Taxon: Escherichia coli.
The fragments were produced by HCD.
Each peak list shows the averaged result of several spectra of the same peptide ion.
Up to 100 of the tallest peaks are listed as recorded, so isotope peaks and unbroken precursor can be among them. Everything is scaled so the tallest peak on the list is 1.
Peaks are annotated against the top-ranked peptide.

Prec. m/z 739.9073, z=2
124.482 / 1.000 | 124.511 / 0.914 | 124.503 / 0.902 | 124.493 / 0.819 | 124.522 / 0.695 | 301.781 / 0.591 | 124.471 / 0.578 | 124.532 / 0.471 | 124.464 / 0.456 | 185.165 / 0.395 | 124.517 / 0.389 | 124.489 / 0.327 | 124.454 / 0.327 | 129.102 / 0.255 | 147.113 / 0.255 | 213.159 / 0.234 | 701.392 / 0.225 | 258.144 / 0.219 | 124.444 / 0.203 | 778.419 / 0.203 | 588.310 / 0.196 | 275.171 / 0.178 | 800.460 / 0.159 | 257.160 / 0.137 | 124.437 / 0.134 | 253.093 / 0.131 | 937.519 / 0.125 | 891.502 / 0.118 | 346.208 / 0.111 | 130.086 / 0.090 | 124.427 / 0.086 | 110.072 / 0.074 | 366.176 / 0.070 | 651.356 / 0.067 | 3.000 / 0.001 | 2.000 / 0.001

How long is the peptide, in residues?
It has 13 residues.

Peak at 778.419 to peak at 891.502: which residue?
The step is 113.083; leucine or isoleucine (L/I) has residue mass 113.084 and matches it.

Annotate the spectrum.
147.113 = y1+ | 275.171 = y2+ | 346.208 = y3+ | 588.310 = y5+ | 701.392 = y6+ | 800.460 = y7+ | 937.519 = y8+ | 213.159 = b2+ | 778.419 = b7+ | 891.502 = b8+ | 129.102 = y1-H2O+ | 130.086 = y1-NH3+ | 257.160 = y2-H2O+ | 258.144 = y2-NH3+ | 185.165 = a2+ | 110.072 = H immonium

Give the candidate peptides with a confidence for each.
{"VLTNNHVINQAQK": "99%"}

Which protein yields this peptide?
Periplasmic pH-dependent serine endoprotease DegQ (degQ, P39099), residues 104 to 116.

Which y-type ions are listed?
y1, y2, y3, y5, y6, y7 and y8.

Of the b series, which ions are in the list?
b2, b7 and b8.